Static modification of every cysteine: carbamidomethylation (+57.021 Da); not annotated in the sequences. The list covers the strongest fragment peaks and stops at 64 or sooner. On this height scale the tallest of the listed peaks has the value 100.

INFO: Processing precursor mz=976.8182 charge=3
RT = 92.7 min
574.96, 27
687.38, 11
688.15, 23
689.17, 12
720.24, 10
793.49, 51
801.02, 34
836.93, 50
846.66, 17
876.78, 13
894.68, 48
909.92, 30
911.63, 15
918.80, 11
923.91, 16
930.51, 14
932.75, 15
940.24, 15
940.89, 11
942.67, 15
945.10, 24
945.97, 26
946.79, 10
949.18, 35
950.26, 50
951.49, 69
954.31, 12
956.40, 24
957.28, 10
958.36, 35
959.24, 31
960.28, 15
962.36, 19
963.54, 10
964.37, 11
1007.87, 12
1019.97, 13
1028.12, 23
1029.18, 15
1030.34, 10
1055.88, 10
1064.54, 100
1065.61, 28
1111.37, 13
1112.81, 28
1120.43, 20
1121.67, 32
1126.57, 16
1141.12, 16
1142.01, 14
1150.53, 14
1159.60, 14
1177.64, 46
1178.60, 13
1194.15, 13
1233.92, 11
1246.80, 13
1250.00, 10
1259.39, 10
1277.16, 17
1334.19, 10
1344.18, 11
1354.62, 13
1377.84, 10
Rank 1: (pyro)-QGNEYLINLIDSPGHVDFSSEVTAALR (very strong, 99%)
Formula: C129H198N34O44
Calculated mass: 2927.4301 Da
Precursor mass error: +0.9 ppm
Backbone bonds with an ion: 8 of 26
Precursor neutral mass: 2927.433 Da
Interpreted peaks:
b_5	574.96
b_6	688.15
b_6 isotope	689.17
y_15^2+	793.49
b_7	801.02
y_16^2+	836.93
y_17^2+	894.68
b_9	1028.12
b_9 isotope	1029.18
y_20^2+	1064.54
y_22^2+	1177.64
b_23^2+ or y_23-H2O^2+	1250.00
b_26^2+	1377.84

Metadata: The enzyme used for digestion was trypsin. Fragmentation mode: CID. Fragment m/z values are accurate only to about 0.5.